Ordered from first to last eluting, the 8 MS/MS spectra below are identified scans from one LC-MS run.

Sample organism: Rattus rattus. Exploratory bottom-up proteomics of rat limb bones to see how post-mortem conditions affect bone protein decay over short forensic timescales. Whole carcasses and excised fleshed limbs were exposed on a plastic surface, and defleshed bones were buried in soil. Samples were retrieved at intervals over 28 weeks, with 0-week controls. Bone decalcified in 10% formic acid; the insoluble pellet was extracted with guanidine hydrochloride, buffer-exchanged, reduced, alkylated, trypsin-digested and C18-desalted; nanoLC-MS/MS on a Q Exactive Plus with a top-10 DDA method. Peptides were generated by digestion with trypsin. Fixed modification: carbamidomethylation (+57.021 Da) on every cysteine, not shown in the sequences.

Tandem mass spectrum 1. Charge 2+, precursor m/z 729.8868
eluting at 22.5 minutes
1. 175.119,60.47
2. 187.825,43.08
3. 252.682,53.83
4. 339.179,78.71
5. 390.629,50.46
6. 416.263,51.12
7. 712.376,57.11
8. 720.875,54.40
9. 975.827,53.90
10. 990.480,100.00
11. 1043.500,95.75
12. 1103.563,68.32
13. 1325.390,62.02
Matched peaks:
175.119 → y1
416.263 → y4
990.480 → y9
1103.563 → y10
1043.500 → b9
339.179 → b3-NH3
720.875 → precursor-H2O^2+
Suggested sequence: AQRLSQETEALGR
Confidence: 0.90
Mods: none
Calculated mass: 1457.7587 Da
Intensity explained: 61%
Backbone bonds with an ion: 4 of 12

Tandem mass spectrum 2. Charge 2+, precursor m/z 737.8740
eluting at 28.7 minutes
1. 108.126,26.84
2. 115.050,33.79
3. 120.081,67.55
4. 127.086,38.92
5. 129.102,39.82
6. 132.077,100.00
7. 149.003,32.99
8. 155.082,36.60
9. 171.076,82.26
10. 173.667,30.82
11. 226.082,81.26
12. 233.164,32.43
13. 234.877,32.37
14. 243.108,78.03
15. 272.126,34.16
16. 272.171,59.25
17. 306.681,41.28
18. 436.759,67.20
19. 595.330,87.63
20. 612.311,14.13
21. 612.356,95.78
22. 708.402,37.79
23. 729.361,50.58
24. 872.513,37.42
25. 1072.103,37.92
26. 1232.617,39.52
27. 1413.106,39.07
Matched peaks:
272.171 → y2
612.356 → y5
872.513 → y7
436.759 → y7^2+
243.108 → b2
595.330 → y5-NH3
708.402 → y6-NH3
226.082 → b2-NH3
729.361 → precursor-NH3^2+
120.081 → Imm-F
Suggested sequence: NQGTSDFLPSRPR
Confidence: 0.90
Mods: none
Calculated mass: 1473.7324 Da
Intensity explained: 49%
Backbone bonds with an ion: 4 of 12

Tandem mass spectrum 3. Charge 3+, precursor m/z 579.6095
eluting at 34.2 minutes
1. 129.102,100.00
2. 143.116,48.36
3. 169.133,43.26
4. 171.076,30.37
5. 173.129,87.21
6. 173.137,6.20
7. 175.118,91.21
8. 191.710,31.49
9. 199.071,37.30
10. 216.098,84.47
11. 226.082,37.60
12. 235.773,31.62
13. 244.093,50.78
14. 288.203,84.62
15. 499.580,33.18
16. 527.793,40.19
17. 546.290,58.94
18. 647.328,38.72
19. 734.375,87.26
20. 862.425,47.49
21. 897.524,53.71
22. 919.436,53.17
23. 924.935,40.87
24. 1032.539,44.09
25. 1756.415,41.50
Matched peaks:
175.118 → y1
288.203 → y2
546.290 → y4
647.328 → y5
734.375 → y6
862.425 → y7
919.436 → y8
1032.539 → y9
244.093 → b2
226.082 → b2-H2O
216.098 → a2
Suggested sequence: NEVNTM[+15.9949]LGQSTEELR
Confidence: 0.99
Mods: oxidation on M6
Calculated mass: 1735.8047 Da
Intensity explained: 52%
Backbone bonds with an ion: 9 of 14

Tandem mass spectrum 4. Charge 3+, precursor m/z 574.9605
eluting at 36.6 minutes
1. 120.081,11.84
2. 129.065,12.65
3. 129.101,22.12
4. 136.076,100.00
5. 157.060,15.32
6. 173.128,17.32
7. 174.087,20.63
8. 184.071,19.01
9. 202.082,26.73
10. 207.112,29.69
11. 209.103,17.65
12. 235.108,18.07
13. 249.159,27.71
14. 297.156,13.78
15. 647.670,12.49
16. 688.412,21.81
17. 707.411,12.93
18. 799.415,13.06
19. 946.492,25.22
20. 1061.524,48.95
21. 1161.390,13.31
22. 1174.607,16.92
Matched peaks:
688.412 → y6
946.492 → y8
1061.524 → y9
1174.607 → y10
202.082 → b2
129.101 → y1-H2O
184.071 → b2-H2O
297.156 → b3-H2O
174.087 → a2
207.112 → internal-AY-CO
235.108 → internal-AY
136.076 → Imm-Y
Suggested sequence: NSIAYLDEETGRLNK
Confidence: 0.90
Mods: none
Calculated mass: 1721.8584 Da
Intensity explained: 70%
Backbone bonds with an ion: 5 of 14

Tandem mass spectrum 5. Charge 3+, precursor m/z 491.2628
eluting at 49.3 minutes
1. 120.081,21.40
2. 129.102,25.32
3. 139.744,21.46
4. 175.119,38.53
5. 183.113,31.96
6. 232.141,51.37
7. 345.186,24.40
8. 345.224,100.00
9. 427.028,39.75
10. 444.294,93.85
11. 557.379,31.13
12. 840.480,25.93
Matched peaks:
175.119 → y1
232.141 → y2
345.224 → y3
444.294 → y4
557.379 → y5
Suggested sequence: GSIQVDGEELVIGR
Confidence: 0.90
Mods: none
Calculated mass: 1470.7678 Da
Intensity explained: 62%
Backbone bonds with an ion: 5 of 13

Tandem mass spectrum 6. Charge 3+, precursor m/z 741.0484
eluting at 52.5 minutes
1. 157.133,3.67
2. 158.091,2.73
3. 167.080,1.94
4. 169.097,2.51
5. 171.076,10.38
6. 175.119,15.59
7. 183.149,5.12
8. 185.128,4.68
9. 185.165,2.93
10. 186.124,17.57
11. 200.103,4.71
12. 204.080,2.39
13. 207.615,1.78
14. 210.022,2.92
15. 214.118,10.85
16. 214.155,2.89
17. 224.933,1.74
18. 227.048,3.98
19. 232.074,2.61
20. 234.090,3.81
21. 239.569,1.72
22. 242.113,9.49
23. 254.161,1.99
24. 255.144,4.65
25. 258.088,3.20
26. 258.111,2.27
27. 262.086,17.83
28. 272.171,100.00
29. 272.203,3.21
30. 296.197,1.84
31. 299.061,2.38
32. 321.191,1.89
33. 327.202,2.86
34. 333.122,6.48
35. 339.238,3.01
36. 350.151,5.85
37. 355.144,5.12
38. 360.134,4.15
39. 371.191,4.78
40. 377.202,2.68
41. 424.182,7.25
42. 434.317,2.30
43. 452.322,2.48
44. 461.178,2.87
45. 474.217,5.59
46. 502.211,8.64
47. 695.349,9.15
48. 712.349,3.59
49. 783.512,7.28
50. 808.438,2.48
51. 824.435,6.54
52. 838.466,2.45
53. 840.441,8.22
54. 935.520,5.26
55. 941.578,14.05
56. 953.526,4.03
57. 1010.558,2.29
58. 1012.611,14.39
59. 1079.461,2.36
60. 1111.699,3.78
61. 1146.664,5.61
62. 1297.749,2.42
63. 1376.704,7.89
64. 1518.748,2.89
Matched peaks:
175.119 → y1
272.171 → y2
695.349 → y6
808.438 → y7
1146.664 → y10
824.435 → y14^2+
262.086 → b2
333.122 → b3
461.178 → b4
158.091 → y1-NH3
254.161 → y2-H2O
255.144 → y2-NH3
234.090 → a2
200.103 → internal-AQ
204.080 → internal-CA-CO
232.074 → internal-CA
258.088 → internal-PC
339.238 → internal-PIK
355.144 → internal-PPC
360.134 → internal-CAQ
424.182 → internal-PPND
452.322 → internal-PIKI
502.211 → internal-PPCF
712.349 → internal-PPCFPI
Suggested sequence: TCAQLPPCFPIKIPPNDPR
Confidence: 0.99
Mods: only the fixed ones
Calculated mass: 2220.1184 Da
Intensity explained: 54%
Backbone bonds with an ion: 9 of 18

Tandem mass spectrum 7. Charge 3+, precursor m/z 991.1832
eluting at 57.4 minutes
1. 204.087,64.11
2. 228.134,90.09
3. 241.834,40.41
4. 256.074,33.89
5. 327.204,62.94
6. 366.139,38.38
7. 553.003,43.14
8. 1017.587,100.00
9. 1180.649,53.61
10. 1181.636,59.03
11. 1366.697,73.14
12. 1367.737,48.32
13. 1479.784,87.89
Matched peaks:
1017.587 → y9
1180.649 → y10
1366.697 → y12
1479.784 → y13
228.134 → b2
327.204 → b3
Suggested sequence: NLVKTNCELYEKLGEYGFQNAILVR
Confidence: 0.90
Mods: only the fixed ones
Calculated mass: 2970.5273 Da
Intensity explained: 59%
Backbone bonds with an ion: 6 of 24

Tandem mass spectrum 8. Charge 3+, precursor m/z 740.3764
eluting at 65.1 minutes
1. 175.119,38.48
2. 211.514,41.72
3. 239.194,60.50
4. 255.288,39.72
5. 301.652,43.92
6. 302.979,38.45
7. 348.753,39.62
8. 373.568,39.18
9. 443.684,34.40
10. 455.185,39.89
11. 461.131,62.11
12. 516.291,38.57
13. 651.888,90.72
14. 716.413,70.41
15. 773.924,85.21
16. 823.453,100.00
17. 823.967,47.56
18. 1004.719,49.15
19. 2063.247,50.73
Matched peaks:
175.119 → y1
651.888 → y10^2+
716.413 → y11^2+
773.924 → y12^2+
823.453 → y13^2+
461.131 → b4
Suggested sequence: [-17.0265]-QDSM[+15.9949]LVDELRDKLFQQVR
Confidence: 0.90
Mods: cyclisation to pyroglutamate on the N-terminus and oxidation on M4
Calculated mass: 2218.1052 Da
Intensity explained: 44%
Backbone bonds with an ion: 6 of 17